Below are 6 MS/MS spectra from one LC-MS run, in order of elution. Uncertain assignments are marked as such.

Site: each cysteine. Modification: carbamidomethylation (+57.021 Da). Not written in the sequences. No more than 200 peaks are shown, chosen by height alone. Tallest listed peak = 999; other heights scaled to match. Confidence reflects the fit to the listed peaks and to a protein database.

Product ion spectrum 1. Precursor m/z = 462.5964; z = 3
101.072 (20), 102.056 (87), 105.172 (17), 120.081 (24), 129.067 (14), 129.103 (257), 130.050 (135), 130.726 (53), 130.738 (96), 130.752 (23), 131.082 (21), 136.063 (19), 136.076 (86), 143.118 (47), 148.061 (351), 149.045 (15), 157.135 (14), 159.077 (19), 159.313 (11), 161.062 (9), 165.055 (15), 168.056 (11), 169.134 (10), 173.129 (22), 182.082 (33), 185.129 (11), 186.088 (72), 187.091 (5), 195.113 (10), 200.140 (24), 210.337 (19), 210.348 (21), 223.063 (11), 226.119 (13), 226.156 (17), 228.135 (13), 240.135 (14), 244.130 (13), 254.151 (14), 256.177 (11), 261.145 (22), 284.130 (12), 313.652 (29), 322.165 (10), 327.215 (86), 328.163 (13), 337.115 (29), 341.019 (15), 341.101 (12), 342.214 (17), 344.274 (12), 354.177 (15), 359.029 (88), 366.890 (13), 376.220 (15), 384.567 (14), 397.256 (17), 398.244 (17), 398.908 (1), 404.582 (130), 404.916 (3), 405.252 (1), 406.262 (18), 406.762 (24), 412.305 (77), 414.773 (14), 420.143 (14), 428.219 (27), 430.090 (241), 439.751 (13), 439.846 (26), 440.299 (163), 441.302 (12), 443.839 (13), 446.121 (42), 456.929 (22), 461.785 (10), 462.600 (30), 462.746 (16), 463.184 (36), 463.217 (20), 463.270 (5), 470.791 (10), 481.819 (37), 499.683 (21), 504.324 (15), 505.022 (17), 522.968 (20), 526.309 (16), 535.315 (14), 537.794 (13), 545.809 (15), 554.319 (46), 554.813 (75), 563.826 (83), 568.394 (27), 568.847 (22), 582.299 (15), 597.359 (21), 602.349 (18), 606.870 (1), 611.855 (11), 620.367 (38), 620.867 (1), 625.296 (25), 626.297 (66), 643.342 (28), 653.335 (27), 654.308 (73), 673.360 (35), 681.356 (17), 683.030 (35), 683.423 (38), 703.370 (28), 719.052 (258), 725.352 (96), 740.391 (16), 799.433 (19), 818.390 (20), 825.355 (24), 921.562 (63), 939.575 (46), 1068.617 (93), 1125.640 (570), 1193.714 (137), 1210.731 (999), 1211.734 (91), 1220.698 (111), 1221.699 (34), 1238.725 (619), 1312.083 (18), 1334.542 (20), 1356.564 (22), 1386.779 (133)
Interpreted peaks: [(1210.731, "a(11)"), (1238.725, "b(11)"), (1125.640, "b(10)"), (148.061, "y(1)"), (440.299, "b(4)"), (130.050, "y(1)-H2O"), (1068.617, "b(9)"), (1211.734, "a(11) isotope"), (102.056, "Imm-E"), (327.215, "b(3)"), (412.305, "a(4)"), (554.813, "b(10)-NH3(2+)"), (921.562, "b(8)-H2O"), (939.575, "b(8)"), (554.319, "b(10)-H2O(2+)"), (683.423, "b(6)"), (462.600, "precursor(3+)"), (703.370, "y(6)"), (568.394, "b(5)"), (120.081, "b(2)-NH3(2+)"), (261.145, "y(2)"), (101.072, "Imm-Q"), (818.390, "y(7)"), (406.262, "b(7)(2+)"), (342.214, "b(6)(2+)"), (397.256, "b(7)-H2O(2+)"), (441.302, "b(4) isotope"), (256.177, "b(2)")]
Hits:
  RVAIKDKQEGIE	0.99

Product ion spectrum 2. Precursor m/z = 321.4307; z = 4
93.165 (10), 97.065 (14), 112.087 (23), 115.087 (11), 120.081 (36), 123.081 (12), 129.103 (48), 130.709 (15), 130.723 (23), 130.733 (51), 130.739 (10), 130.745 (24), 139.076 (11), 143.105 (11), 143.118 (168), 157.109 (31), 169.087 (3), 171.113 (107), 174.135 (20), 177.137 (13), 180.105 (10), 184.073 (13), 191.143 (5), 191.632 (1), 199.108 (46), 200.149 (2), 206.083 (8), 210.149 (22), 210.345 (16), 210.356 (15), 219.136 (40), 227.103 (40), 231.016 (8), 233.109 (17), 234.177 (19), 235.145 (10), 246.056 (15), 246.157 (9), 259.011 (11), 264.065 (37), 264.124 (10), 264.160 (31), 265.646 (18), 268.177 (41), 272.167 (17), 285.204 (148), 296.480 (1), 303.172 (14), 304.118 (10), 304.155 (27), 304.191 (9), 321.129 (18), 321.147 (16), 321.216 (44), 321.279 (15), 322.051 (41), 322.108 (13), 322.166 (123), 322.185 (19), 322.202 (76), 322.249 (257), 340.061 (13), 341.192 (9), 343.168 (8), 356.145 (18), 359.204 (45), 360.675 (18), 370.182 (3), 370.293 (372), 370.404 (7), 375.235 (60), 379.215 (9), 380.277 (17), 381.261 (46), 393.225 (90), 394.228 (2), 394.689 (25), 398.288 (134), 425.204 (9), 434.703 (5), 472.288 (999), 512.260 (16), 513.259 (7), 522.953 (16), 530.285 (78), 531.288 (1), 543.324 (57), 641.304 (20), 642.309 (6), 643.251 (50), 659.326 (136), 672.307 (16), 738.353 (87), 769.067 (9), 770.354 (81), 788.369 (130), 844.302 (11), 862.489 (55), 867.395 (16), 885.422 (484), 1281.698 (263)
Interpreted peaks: [(885.422, "y(7)"), (370.293, "a(3)"), (285.204, "b(2)"), (659.326, "y(5)"), (398.288, "b(3)"), (788.369, "y(6)"), (393.225, "y(3)"), (770.354, "y(6)-H2O"), (530.285, "y(4)"), (381.261, "b(3)-NH3"), (199.108, "int PE-CO"), (268.177, "b(2)-NH3"), (227.103, "int PE"), (120.081, "Imm-F"), (394.689, "y(6)(2+)"), (112.087, "Imm-R-NH3"), (356.145, "int PEE"), (265.646, "y(4)(2+)"), (380.277, "b(3)-H2O"), (143.105, "b(2)(2+)"), (434.703, "y(7)-NH3(2+)"), (394.228, "y(3) isotope"), (531.288, "y(4) isotope")]
Hits:
  RKLPEEHARF	0.99

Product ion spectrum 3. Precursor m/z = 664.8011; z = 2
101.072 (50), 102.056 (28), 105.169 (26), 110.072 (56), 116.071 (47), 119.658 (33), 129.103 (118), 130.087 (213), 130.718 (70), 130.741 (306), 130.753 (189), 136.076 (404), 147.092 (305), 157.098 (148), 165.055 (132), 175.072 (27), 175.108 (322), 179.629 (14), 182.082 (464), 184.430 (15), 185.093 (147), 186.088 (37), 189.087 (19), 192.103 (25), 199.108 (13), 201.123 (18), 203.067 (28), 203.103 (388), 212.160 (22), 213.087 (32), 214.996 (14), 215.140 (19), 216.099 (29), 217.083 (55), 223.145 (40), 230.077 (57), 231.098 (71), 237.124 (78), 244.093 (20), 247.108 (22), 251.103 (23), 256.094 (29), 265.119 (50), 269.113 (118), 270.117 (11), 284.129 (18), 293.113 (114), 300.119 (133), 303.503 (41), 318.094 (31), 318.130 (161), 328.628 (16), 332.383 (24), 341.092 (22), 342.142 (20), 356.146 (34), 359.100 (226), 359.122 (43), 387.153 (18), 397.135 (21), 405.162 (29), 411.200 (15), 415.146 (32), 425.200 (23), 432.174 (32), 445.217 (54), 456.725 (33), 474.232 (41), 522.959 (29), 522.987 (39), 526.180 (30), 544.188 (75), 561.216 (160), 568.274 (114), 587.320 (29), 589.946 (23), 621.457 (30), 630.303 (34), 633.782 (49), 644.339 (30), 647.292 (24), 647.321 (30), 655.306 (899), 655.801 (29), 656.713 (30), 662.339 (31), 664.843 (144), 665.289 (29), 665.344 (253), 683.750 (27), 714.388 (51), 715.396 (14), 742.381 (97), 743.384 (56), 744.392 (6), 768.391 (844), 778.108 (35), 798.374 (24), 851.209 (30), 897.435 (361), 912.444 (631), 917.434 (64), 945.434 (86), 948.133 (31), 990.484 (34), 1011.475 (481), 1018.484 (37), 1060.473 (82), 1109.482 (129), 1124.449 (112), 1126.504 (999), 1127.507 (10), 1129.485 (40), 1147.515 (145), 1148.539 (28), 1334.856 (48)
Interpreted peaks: [(1126.504, "y(9)"), (655.306, "y(5)"), (768.391, "y(6)"), (1011.475, "y(8)"), (182.082, "y(1)"), (136.076, "Imm-Y"), (203.103, "b(2)"), (897.435, "y(7)"), (175.108, "a(2)"), (318.130, "b(3)"), (561.216, "b(5)"), (185.093, "b(2)-H2O"), (1147.515, "b(10)"), (300.119, "b(3)-H2O"), (1109.482, "y(9)-NH3"), (293.113, "y(2)-H2O"), (568.274, "y(4)"), (544.188, "b(5)-NH3"), (231.098, "int TE"), (917.434, "b(8)"), (230.077, "int DN"), (217.083, "int TD"), (359.122, "int DNE"), (474.232, "int SRTE"), (1018.484, "b(9)"), (990.484, "a(9)"), (213.087, "int TE-H2O"), (432.174, "b(4)"), (415.146, "b(4)-NH3"), (216.099, "int NE-CO"), (102.056, "Imm-E"), (244.093, "int NE"), (189.087, "int TD-CO"), (201.123, "int IS"), (1127.507, "y(9) isotope")]
Hits:
  TTDNEISRTEY	0.99

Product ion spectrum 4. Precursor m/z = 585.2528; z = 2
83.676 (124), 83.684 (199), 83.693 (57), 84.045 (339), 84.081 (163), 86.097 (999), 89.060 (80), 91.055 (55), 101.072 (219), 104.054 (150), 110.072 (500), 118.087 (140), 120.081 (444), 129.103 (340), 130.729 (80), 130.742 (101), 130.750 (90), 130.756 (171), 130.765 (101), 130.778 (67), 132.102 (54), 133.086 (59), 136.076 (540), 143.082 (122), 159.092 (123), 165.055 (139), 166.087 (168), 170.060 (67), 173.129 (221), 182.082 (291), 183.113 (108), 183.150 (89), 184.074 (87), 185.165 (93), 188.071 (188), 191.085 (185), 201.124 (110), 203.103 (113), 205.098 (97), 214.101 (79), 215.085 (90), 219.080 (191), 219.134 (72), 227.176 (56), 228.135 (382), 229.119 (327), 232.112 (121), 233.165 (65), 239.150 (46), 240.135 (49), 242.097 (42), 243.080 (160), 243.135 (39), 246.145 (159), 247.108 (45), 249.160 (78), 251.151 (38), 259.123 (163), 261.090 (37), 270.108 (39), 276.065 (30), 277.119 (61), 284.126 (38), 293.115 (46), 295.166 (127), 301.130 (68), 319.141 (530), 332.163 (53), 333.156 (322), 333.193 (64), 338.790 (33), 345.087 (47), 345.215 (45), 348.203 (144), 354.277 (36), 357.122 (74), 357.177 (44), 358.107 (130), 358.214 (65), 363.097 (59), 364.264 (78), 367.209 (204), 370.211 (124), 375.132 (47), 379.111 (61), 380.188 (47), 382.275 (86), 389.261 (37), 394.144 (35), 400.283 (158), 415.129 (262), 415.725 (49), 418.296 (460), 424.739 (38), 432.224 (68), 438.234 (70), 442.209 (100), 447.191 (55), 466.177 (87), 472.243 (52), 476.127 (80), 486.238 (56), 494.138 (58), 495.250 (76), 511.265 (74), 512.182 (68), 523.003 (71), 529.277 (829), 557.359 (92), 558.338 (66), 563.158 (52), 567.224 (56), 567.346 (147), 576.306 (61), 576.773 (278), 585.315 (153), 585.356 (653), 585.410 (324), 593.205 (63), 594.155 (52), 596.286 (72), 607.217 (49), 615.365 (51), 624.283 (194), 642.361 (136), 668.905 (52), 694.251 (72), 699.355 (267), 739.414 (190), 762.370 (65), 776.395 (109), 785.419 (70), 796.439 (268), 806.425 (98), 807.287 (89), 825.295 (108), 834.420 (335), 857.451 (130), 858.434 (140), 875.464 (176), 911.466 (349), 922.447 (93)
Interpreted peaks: [(86.097, "Imm-L/I"), (228.135, "y(2)-H2O"), (84.045, "Imm-Q-NH3"), (229.119, "y(2)-NH3"), (101.072, "Imm-Q"), (219.080, "b(2)"), (191.085, "a(2)"), (246.145, "y(2)"), (104.054, "Imm-M"), (118.087, "y(1)"), (825.295, "b(7)"), (807.287, "b(7)-H2O"), (694.251, "b(6)"), (447.191, "b(4)"), (332.163, "b(3)"), (607.217, "b(5)"), (345.215, "y(3)")]
Hits:
  SMIDCSMVQV	0.90
Likely interfering peptide: QMDGPLPLHY, charge 2, m/z 585.79; its peaks: y(1) 182.082, y(2) 319.141, b(3) 375.132, y(3) 432.224, y(4) 529.277, y(5) 642.361, y(6) 739.414, y(7) 796.439, y(8) 911.466

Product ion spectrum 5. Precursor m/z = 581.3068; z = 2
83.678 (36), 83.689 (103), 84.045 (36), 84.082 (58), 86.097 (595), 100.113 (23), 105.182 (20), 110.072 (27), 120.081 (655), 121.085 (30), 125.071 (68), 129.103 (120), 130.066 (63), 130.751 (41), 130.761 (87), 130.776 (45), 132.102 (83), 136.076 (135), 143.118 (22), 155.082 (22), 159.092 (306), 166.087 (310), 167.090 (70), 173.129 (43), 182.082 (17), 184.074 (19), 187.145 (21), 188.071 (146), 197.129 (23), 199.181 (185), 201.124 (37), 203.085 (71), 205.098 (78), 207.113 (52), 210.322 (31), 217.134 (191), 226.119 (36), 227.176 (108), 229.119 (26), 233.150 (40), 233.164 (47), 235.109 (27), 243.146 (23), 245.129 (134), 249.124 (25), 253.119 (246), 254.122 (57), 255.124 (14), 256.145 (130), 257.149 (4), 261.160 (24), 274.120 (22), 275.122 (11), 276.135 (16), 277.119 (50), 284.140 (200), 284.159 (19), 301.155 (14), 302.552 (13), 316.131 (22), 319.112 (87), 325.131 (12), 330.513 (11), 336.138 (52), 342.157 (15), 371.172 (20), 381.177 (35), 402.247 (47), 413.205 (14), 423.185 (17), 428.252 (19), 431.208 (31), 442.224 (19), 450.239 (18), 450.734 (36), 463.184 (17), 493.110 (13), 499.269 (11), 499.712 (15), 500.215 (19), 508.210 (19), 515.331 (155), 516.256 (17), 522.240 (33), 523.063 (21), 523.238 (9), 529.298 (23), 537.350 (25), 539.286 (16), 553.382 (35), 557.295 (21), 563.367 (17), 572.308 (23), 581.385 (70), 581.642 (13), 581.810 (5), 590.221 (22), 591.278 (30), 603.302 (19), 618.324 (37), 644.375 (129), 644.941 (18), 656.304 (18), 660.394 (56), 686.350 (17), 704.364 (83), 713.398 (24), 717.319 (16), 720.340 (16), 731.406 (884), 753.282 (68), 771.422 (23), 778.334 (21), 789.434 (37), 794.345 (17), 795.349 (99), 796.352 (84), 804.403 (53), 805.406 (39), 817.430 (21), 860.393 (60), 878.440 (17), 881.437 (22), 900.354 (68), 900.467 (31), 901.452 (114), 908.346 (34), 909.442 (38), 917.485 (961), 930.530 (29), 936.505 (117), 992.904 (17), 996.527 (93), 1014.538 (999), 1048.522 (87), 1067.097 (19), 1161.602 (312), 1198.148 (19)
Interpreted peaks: [(1014.538, "y(8)"), (917.485, "y(7)"), (731.406, "y(6)"), (120.081, "Imm-F"), (86.097, "Imm-L/I"), (1161.602, "precursor"), (159.092, "Imm-W"), (284.140, "int PW"), (217.134, "a(2)"), (515.331, "y(4)"), (245.129, "b(2)"), (256.145, "int PW-CO"), (644.375, "y(5)"), (996.527, "y(8)-H2O"), (132.102, "y(1)"), (402.247, "y(3)"), (84.045, "Imm-E-H2O"), (450.734, "y(7)-NH3(2+)"), (900.467, "y(7)-NH3"), (431.208, "b(3)"), (121.085, "Imm-F isotope"), (229.119, "y(2)-NH3"), (713.398, "y(6)-H2O"), (572.308, "precursor-H2O(2+)"), (274.120, "int WS"), (371.172, "int PWS"), (500.215, "int PWSE"), (450.239, "y(7)-H2O(2+)"), (257.149, "int PW-CO isotope")]
Hits:
  FPWSEIRNI	0.99

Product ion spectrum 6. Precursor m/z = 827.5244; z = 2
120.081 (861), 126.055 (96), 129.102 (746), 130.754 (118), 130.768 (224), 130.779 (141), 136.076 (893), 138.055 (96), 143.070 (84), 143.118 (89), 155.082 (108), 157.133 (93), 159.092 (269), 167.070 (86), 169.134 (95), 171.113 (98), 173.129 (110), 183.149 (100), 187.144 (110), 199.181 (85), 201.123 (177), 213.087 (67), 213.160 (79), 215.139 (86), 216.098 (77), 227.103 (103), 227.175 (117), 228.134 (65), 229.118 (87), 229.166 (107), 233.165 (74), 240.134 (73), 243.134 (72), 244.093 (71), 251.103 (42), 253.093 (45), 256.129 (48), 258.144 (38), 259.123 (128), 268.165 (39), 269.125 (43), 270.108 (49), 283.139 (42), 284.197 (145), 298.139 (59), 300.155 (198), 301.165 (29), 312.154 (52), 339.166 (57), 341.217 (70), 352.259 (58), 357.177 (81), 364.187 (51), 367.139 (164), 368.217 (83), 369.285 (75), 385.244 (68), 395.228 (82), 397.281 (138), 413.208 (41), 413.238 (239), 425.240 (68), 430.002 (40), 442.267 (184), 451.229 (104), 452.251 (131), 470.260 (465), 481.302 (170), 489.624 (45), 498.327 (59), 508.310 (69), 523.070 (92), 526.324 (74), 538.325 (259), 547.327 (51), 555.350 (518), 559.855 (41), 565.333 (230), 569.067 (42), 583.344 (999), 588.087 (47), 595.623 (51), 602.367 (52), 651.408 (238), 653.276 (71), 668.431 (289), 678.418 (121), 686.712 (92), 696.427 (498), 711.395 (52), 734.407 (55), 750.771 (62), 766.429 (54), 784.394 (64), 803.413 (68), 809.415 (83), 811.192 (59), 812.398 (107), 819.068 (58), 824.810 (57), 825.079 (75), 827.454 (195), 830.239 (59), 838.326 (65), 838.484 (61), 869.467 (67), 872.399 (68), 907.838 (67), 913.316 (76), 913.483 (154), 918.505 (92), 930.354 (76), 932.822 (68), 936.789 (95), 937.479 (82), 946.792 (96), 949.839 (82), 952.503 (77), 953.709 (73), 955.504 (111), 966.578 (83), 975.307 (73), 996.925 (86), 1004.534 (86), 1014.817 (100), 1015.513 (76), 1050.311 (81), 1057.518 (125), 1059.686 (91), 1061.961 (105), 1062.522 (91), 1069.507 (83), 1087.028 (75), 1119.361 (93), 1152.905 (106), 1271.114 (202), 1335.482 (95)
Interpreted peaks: [(583.344, "y(4)"), (136.076, "Imm-Y"), (470.260, "y(3)"), (159.092, "Imm-W")]
Hits:
  KKIIRRLYLKWH	0.45

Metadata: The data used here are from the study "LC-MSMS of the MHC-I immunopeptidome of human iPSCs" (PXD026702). The sample material stems from Homo sapiens. Proteolytic digestion was not part of the sample preparation. Spectrometer: Q Exactive HF.